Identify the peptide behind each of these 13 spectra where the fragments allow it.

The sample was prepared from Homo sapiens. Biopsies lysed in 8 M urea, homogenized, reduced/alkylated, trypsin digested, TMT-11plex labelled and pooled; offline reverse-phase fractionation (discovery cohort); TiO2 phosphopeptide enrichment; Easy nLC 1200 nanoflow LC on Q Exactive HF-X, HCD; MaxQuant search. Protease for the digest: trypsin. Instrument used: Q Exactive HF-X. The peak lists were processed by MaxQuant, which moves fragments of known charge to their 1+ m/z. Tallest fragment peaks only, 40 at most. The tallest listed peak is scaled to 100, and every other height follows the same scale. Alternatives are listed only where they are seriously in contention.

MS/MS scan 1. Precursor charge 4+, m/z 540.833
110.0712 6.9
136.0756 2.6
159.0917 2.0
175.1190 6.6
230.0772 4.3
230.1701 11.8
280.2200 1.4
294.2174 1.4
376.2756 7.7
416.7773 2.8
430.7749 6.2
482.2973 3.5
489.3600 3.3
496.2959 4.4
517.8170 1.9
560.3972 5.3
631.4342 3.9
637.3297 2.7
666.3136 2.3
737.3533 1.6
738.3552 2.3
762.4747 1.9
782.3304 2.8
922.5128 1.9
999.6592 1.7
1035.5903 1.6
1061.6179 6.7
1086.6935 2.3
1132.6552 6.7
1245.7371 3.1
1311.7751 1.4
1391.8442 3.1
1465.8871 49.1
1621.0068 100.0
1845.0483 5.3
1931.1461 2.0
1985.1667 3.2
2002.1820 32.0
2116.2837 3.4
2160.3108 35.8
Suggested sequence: (+229.16)-LLK(+229.16)GEGPK(+229.16)TSWTR - 60%; alternatively anything else - 40%
Assignments:
* 175.1190 = y1 +R
* 999.6592 = b5
* 637.3297 = y9-NH3²⁺
* 2160.3108 = parent
* 159.0917 = imm(W)
* 230.1701 = cleaved tag

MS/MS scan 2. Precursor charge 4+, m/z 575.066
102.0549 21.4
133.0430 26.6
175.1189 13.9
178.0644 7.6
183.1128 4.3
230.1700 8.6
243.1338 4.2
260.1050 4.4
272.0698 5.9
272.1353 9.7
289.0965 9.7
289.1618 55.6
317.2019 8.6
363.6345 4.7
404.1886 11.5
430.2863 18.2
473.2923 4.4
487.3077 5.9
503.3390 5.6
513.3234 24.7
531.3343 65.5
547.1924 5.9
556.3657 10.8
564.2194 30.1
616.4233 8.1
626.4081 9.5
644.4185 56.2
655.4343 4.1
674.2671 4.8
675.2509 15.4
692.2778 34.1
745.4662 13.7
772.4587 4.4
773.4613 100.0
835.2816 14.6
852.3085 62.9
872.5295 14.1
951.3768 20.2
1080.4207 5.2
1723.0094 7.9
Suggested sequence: (+229.16)-ATAPTELNC(+57.02)DDFK(+229.16)K(+229.16) - 55%; alternatively (+229.16)-SLTISIVAAAGRELFM(+15.99)TDR selected as M+1 - 10%; alternatively anything else - 35%
Assignments (first sequence):
* 473.2923 = b3 +(+229.16)-ATA
* 102.0549 = imm(E)
* 133.0430 = imm(C(cam))
* 230.1700 = cleaved tag

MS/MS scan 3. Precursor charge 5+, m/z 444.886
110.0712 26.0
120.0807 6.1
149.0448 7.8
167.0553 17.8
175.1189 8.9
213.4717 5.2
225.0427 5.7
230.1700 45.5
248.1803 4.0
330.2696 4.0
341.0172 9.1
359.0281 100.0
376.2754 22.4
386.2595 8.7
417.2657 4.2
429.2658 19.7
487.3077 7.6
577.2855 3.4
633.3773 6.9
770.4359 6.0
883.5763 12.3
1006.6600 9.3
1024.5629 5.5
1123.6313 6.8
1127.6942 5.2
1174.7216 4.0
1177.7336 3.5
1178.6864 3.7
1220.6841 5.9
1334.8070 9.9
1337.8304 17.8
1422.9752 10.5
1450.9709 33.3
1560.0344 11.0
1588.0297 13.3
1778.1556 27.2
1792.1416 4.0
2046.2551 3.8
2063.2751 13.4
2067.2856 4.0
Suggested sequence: (+229.16)-AQPK(+229.16)PLK(+229.16)HEQK(+229.16) - 99%
Molecular formula: C90[13C]16H178N22[15N]4O24
Cleavages seen: 6 of 10
Assignments:
* 376.2754 = y1 +K(+229.16)
* 633.3773 = y3 +EQ
* 770.4359 = y4 +H
* 1127.6942 = y5 +K(+229.16)
* 1337.8304 = y7 +PL
* 1792.1416 = y9 +PK(+229.16)
* 429.2658 = b2 +(+229.16)-AQ
* 883.5763 = b4 +PK(+229.16)
* 1450.9709 = b7 +PLK(+229.16)
* 1588.0297 = b8 +H
* 487.3077 = y2-NH3
* 1422.9752 = a7
* 1560.0344 = a8
* 110.0712 = imm(H)
* 230.1700 = cleaved tag

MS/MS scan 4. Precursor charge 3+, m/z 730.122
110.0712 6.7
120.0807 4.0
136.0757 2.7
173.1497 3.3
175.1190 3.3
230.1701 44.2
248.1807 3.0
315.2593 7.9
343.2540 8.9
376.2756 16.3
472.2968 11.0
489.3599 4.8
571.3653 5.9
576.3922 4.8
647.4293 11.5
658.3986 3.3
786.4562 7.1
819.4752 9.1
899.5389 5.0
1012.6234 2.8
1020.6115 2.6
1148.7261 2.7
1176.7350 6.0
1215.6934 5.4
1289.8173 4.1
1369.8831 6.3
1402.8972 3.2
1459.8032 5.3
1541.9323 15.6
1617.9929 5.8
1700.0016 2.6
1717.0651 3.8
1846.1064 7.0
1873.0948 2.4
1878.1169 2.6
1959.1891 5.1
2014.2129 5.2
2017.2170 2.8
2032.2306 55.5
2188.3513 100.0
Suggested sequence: (+229.16)-IEVSQLLK(+229.16)GDASLK(+229.16) - 99%
Molecular formula: C90[13C]12H177N20[15N]3O28
Cleavages seen: 12 of 13
Assignments:
* 376.2756 = y1 +K(+229.16)
* 489.3599 = y2 +L
* 576.3922 = y3 +S
* 647.4293 = y4 +A
* 819.4752 = y6 +GD
* 1176.7350 = y7 +K(+229.16)
* 1289.8173 = y8 +L
* 1402.8972 = y9 +L
* 1617.9929 = y11 +SQ
* 1717.0651 = y12 +V
* 1846.1064 = y13 +E
* 343.2540 = b1 +(+229.16)-I
* 472.2968 = b2 +E
* 571.3653 = b3 +V
* 658.3986 = b4 +S
* 786.4562 = b5 +Q
* 899.5389 = b6 +L
* 1012.6234 = b7 +L
* 1369.8831 = b8 +K(+229.16)
* 1541.9323 = b10 +GD
* 1700.0016 = b12 +AS
* 315.2593 = a1
* 2188.3513 = parent
* 230.1701 = cleaved tag

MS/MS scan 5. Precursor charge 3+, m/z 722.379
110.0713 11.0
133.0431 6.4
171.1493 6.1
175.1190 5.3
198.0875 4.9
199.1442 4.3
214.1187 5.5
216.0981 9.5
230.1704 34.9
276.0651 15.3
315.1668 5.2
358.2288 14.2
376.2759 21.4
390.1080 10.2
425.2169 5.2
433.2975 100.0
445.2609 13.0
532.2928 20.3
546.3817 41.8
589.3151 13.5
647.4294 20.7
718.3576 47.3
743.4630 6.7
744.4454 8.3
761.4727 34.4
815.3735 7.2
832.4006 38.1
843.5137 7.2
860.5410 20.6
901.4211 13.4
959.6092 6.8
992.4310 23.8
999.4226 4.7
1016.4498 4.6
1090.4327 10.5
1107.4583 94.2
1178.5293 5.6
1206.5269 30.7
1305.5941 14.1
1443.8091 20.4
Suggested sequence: (+229.16)-QSSGENC(+57.02)DVVVNTLGK(+229.16) - 99%
Molecular formula: C84[13C]8H155N23[15N]2O32S
Cleavages seen: 15 of 15
Assignments:
* 376.2759 = y1 +K(+229.16)
* 433.2975 = y2 +G
* 546.3817 = y3 +L
* 647.4294 = y4 +T
* 761.4727 = y5 +N
* 860.5410 = y6 +V
* 959.6092 = y7 +V
* 358.2288 = b1 +(+229.16)-Q
* 445.2609 = b2 +S
* 532.2928 = b3 +S
* 589.3151 = b4 +G
* 718.3576 = b5 +E
* 832.4006 = b6 +N
* 992.4310 = b7 +C(+57.02)
* 1107.4583 = b8 +D
* 1206.5269 = b9 +V
* 1305.5941 = b10 +V
* 743.4630 = y5-H2O
* 744.4454 = y5-NH3
* 843.5137 = y6-NH3
* 815.3735 = b6-NH3
* 1090.4327 = b8-NH3
* 1178.5293 = a9
* 171.1493 = int VV-CO
* 198.0875 = int NT-H2O
* 199.1442 = int VV
* 214.1187 = int VN
* 216.0981 = int NT
* 276.0651 = int C(+57.02)D
* 315.1668 = int VNT
* 390.1080 = int NC(+57.02)D
* 133.0431 = imm(C(cam))
* 230.1704 = cleaved tag

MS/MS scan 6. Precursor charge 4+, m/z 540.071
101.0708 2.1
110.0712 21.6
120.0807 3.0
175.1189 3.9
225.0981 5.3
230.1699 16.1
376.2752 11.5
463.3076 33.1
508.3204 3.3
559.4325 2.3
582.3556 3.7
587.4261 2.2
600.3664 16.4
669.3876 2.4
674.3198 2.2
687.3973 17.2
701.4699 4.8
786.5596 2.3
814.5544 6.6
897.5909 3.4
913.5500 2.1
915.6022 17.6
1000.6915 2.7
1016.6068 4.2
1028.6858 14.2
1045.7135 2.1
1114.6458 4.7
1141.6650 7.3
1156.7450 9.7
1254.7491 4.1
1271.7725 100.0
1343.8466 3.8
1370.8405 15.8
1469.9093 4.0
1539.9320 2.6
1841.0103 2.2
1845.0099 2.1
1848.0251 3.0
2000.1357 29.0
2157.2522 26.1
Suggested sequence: (+229.16)-K(+229.16)YYLDLK(+229.16)ENQR - 90%
Molecular formula: C90[13C]12H164N21[15N]3O26
Cleavages seen: 5 of 10
Assignments:
* 175.1189 = y1 +R
* 1016.6068 = y6
* 587.4261 = b1 +(+229.16)-K(+229.16)
* 913.5500 = b3 +YY
* 1141.6650 = b5 +LD
* 1254.7491 = b6 +L
* 559.4325 = a1
* 2157.2522 = parent
* 101.0708 = imm(Q)
* 230.1699 = cleaved tag

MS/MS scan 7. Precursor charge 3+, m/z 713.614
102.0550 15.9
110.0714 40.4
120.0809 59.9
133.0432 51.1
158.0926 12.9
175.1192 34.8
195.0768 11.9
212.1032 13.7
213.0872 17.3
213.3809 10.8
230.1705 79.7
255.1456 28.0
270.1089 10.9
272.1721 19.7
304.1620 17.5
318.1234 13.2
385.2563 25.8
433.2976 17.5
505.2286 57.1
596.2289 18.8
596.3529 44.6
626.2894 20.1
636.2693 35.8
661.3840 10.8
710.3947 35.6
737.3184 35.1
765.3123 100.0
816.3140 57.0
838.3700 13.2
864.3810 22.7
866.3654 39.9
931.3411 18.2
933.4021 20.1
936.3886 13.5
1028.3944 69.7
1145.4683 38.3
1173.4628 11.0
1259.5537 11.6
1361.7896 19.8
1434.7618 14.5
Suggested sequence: (+229.16)-C(+57.02)DMEVSC(+57.02)PDGYTC(+57.02)C(+57.02)R - 99%
Molecular formula: C80[13C]4H132N23[15N]O31S5
Cleavages seen: 9 of 14
Assignments:
* 175.1192 = y1 +R
* 596.2289 = y4 +TC(+57.02)C(+57.02)
* 816.3140 = y6 +GY
* 931.3411 = y7 +D
* 1028.3944 = y8 +P
* 505.2286 = b2 +(+229.16)-C(+57.02)D
* 636.2693 = b3 +M
* 765.3123 = b4 +E
* 864.3810 = b5 +V
* 158.0926 = y1-NH3
* 318.1234 = y2-NH3
* 933.4021 = b6-H2O
* 737.3184 = a4
* 270.1089 = int PDG
* 102.0550 = imm(E)
* 133.0432 = imm(C(cam))
* 230.1705 = cleaved tag

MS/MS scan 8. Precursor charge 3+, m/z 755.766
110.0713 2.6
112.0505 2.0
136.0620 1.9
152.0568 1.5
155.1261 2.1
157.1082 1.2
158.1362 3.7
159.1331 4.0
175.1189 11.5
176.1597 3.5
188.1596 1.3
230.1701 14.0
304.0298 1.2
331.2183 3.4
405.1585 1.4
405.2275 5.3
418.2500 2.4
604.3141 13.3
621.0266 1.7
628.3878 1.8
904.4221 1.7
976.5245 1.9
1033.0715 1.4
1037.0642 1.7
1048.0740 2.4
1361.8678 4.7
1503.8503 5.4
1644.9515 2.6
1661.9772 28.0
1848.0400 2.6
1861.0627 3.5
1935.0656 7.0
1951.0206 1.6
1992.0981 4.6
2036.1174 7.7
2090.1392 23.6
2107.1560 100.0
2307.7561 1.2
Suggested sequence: (+229.16)-TSADGNEK(+229.16)K(+229.16)IEMVR - 99%
Molecular formula: C88[13C]12H172N23[15N]3O30S
Cleavages seen: 7 of 13
Assignments:
* 175.1189 = y1 +R
* 405.2275 = y3 +MV
* 1361.8678 = y7
* 1661.9772 = y10 +GNE
* 1848.0400 = y12 +AD
* 1935.0656 = y13 +S
* 331.2183 = b1 +(+229.16)-T
* 418.2500 = b2 +S
* 604.3141 = b4 +AD
* 904.4221 = b7 +GNE
* 1861.0627 = b11
* 1992.0981 = b12 +M
* 157.1082 = y1-H2O
* 1644.9515 = y10-NH3
* 230.1701 = cleaved tag

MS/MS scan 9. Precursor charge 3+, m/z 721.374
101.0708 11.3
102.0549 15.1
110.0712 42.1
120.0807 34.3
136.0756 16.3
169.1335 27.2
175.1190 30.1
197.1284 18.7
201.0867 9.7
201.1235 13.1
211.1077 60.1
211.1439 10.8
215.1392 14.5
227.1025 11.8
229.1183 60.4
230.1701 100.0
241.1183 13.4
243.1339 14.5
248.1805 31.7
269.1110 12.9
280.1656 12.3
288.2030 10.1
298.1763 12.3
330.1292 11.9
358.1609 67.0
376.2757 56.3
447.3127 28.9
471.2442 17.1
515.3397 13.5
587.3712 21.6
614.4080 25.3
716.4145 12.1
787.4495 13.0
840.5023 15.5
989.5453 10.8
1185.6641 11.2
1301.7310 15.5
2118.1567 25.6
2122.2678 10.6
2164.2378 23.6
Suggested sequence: (+42.01)-SVELEEALPVTTAEGM(+15.99)AK(+229.16) - 90%
Molecular formula: C90[13C]4H157N20[15N]O34S
Cleavages seen: 5 of 17
Assignments:
* 376.2757 = y1 +K(+229.16)
* 447.3127 = y2 +A
* 229.1183 = b2 +(+42.01)-SV
* 358.1609 = b3 +E
* 471.2442 = b4 +L
* 587.3712 = y4-CH4SO
* 716.4145 = y5-CH4SO
* 787.4495 = y6-CH4SO
* 989.5453 = y8-CH4SO
* 1185.6641 = y10-CH4SO
* 211.1077 = b2-H2O
* 102.0549 = a1
* 201.1235 = a2
* 280.1656 = int PVT-H2O
* 298.1763 = int PVT
* 330.1292 = int EEA
* 230.1701 = cleaved tag

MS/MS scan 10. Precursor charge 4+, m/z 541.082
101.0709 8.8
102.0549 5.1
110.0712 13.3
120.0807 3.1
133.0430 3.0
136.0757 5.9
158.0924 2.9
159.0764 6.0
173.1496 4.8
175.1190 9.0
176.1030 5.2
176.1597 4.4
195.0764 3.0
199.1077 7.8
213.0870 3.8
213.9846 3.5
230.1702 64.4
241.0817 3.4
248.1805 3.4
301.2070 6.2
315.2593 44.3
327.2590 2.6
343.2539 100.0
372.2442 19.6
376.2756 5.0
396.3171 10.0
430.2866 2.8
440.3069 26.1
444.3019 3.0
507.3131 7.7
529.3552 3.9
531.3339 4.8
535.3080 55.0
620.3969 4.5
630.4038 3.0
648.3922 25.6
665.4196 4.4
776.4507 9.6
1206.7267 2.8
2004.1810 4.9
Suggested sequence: (+229.16)-ITLQDK(+229.16)QNMVK(+229.16)R - 90%
Molecular formula: C86[13C]12H172N23[15N]3O25S
Cleavages seen: 3 of 11
Assignments:
* 175.1190 = y1 +R
* 343.2539 = b1 +(+229.16)-I
* 444.3019 = b2 +T
* 158.0924 = y1-NH3
* 315.2593 = a1
* 101.0709 = imm(Q)
* 230.1702 = cleaved tag

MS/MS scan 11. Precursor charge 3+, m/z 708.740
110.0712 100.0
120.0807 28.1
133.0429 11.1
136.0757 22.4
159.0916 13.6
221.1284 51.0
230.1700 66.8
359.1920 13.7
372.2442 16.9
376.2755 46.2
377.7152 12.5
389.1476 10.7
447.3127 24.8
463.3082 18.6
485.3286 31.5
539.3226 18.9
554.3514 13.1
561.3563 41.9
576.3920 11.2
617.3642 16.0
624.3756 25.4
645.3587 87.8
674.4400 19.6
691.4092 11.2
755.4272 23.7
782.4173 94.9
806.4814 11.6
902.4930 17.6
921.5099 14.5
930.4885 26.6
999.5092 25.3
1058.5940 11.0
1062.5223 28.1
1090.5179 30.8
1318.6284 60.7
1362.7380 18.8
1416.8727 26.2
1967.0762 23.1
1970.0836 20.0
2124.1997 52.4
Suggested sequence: (+229.16)-AMSRPILYSNWLSK(+229.16) - 90%
Molecular formula: C92[13C]8H160N22[15N]2O24S
Cleavages seen: 4 of 13
Assignments:
* 376.2755 = y1 +K(+229.16)
* 463.3082 = y2 +S
* 576.3920 = y3 +L
* 1362.7380 = b10
* 377.7152 = b5-H2O²⁺
* 2124.1997 = parent
* 136.0757 = imm(Y)
* 159.0916 = imm(W)
* 230.1700 = cleaved tag

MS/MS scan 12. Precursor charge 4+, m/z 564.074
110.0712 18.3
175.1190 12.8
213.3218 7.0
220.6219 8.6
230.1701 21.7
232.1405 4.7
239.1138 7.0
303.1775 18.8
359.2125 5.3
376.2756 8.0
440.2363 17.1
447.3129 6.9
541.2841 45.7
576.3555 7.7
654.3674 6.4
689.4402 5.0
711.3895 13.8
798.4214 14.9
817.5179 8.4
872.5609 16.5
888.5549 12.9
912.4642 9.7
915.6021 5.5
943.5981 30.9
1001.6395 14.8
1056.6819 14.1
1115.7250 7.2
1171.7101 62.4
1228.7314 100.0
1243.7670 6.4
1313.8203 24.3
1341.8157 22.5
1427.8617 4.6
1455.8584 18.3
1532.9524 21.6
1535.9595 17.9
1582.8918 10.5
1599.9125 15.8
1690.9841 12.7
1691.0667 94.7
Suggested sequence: (+229.16)-EVGK(+229.16)ALDGINSGITHAGR - 99%
Molecular formula: C91[13C]8H167N27[15N]2O30
Cleavages seen: 15 of 17
Assignments:
* 175.1190 = y1 +R
* 232.1405 = y2 +G
* 303.1775 = y3 +A
* 440.2363 = y4 +H
* 220.6219 = y4²⁺
* 541.2841 = y5 +T
* 654.3674 = y6 +I
* 711.3895 = y7 +G
* 798.4214 = y8 +S
* 912.4642 = y9 +N
* 359.2125 = b1 +(+229.16)-E
* 872.5609 = b4 +VGK(+229.16)
* 943.5981 = b5 +A
* 1056.6819 = b6 +L
* 1171.7101 = b7 +D
* 1228.7314 = b8 +G
* 1341.8157 = b9 +I
* 1455.8584 = b10 +N
* 1599.9125 = b12 +SG
* 1582.8918 = b12-NH3
* 915.6021 = a5
* 1313.8203 = a9
* 1427.8617 = a10
* 239.1138 = int TH
* 110.0712 = imm(H)
* 230.1701 = cleaved tag

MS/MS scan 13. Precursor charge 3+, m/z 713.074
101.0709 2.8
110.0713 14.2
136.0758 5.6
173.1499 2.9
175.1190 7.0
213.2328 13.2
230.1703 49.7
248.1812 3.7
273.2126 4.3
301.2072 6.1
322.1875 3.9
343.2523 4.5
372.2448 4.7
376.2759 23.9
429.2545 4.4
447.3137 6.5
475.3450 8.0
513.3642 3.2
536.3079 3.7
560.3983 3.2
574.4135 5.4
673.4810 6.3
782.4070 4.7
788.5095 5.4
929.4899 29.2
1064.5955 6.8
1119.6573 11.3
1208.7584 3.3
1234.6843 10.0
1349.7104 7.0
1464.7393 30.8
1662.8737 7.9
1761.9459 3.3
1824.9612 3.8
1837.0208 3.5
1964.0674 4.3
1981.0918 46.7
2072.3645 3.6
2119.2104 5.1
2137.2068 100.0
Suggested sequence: (+229.16)-AAFGK(+229.16)ADDDDVVVK(+229.16) - 99%
Molecular formula: C87[13C]12H160N19[15N]3O29
Cleavages seen: 9 of 13
Assignments:
* 376.2759 = y1 +K(+229.16)
* 475.3450 = y2 +V
* 574.4135 = y3 +V
* 673.4810 = y4 +V
* 788.5095 = y5 +D
* 1837.0208 = y13
* 301.2072 = b1 +(+229.16)-A
* 372.2448 = b2 +A
* 1119.6573 = b7
* 1234.6843 = b8 +D
* 1349.7104 = b9 +D
* 1464.7393 = b10 +D
* 782.4070 = b11²⁺ +V
* 1662.8737 = b12 +V
* 1761.9459 = b13 +V
* 273.2126 = a1
* 2137.2068 = parent
* 230.1703 = cleaved tag